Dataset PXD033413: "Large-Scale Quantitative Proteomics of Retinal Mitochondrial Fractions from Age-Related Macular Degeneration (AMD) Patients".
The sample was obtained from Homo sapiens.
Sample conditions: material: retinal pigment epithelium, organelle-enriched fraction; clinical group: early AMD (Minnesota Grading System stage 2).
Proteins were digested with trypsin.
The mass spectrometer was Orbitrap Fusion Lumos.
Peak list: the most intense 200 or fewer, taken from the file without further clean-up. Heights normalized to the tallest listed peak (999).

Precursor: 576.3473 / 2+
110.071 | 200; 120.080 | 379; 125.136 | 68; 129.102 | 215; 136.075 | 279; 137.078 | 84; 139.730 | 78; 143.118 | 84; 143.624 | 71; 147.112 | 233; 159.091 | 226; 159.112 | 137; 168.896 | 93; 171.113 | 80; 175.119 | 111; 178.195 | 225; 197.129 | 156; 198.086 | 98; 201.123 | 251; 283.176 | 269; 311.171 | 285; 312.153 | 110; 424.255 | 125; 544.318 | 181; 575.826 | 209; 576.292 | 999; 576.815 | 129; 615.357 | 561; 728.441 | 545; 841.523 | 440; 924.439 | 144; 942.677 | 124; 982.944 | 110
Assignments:
  175.12 y1
  544.32 y5
  615.36 y6
  728.44 y7
  841.52 y8
  198.09 b2
  311.17 b3
  424.26 b4
  283.18 a3
  143.12 internal GL-CO
  171.11 internal GL
  197.13 internal T(-18.01)L
Peptide candidates:
1) NT(-18.01)LLIAGLQAR - 0.85
Modified residues: dehydration on T2; Formula: C51H90N16O14; Monoisotopic mass: 1150.6822 Da; Mass error: -1.9 ppm; Share of listed intensity explained: 40%; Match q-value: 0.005; Protein: Dolichyl-diphosphooligosaccharide--protein glycosyltransferase 48 kDa subunit (DDOST, P39656); Organism: Homo sapiens; Measured neutral mass: 1150.680 Da